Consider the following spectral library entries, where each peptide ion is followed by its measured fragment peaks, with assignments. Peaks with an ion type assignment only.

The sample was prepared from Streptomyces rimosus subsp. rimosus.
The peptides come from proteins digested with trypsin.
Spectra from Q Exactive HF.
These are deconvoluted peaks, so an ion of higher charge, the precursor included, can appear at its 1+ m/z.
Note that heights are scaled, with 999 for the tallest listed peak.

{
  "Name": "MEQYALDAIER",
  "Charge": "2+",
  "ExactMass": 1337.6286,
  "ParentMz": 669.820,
  "mzs": [101.072,102.056,104.054,136.076,175.120,233.096,240.099,258.110,261.092,264.137,292.132,300.156,304.162,389.150,488.285,603.313,716.396,787.433,950.497,1060.547,1061.525,1078.557,1207.603],
  "intensities": [629,93,393,447,512,394,120,129,410,100,78,96,105,320,629,511,608,999,889,374,215,534,80],
  "ann": ["imm(Q)","imm(E)","imm(M)","imm(Y)","y1+","a2+","internal EQ-H2O","internal EQ","b2+","internal QY-CO","internal QY","internal ALD","y2+","b3+","y4+","y5+","y6+","y7+","y8+","y9-H2O+","y9-NH3+","y9+","y10+"]
}
Reliability: 99%

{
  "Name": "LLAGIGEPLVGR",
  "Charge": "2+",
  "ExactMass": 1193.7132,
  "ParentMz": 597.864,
  "mzs": [84.045,86.097,102.056,112.088,143.119,171.113,175.119,183.149,199.181,211.145,227.176,232.142,242.151,299.173,300.156,310.212,541.349,670.390,727.412,840.500,897.518,968.555],
  "intensities": [52,999,43,34,57,59,165,48,417,44,303,40,101,36,43,32,323,38,475,49,222,438],
  "ann": ["imm(E-H2O)","imm(L/I)","imm(E)","imm(R-NH3)","internal GI-CO","internal GI","y1+","internal PL-CO","a2+","internal PL","b2+","y2+","internal LAG","internal AGIG","internal IGE","internal PLV","y5+","y6+","y7+","y8+","y9+","y10+"]
}
Reliability: 99%

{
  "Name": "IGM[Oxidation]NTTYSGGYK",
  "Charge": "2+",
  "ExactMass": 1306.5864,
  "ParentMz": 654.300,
  "mzs": [104.053,129.103,130.086,136.076,147.113,171.112,254.149,318.150,424.217,511.252,674.312,775.363,876.417,973.432,980.408,990.453,1194.494],
  "intensities": [116,678,211,246,506,426,160,187,259,442,428,999,393,198,268,601,410],
  "ann": ["imm(M)","y1-H2O+","y1-NH3+","imm(Y)","y1+","b2+","b3-CH4SO+","b3+","y4+","y5+","y6+","y7+","y8+","y9-NH3+","b10-H2O+","y9+","y11+"]
}
Reliability: 99%

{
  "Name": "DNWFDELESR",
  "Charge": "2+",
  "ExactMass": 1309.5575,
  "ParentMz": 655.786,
  "mzs": [102.056,120.081,159.092,175.120,202.083,212.067,213.051,215.140,230.078,243.133,245.126,262.151,391.195,399.131,416.158,504.280,615.310,633.323,748.350,895.417,1081.494],
  "intensities": [105,252,999,233,57,59,57,81,334,62,55,239,117,56,70,179,91,280,800,774,212],
  "ann": ["imm(E)","imm(F)","imm(W)","y1+","a2+","b2-H2O+","b2-NH3+","internal EL-CO","b2+","internal EL","y2-NH3+","y2+","y3+","b3-NH3+","b3+","y4+","y5-H2O+","y5+","y6+","y7+","y8+"]
}
Reliability: 99%

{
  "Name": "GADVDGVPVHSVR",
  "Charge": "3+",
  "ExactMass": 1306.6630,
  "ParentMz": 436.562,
  "mzs": [101.072,110.072,112.087,129.066,158.092,169.097,169.134,175.120,187.109,197.128,215.102,244.094,249.645,361.219,498.276,694.401],
  "intensities": [429,346,41,294,45,40,254,610,282,164,41,191,100,65,108,999],
  "ann": ["a2+","imm(H)","imm(R-NH3)","b2+","y1-NH3+","internal SV-H2O","internal VP-CO","y1+","internal SV","internal VP","internal DV","b3+","y4++","y3+","y4+","y6+"]
}
Reliability: 99%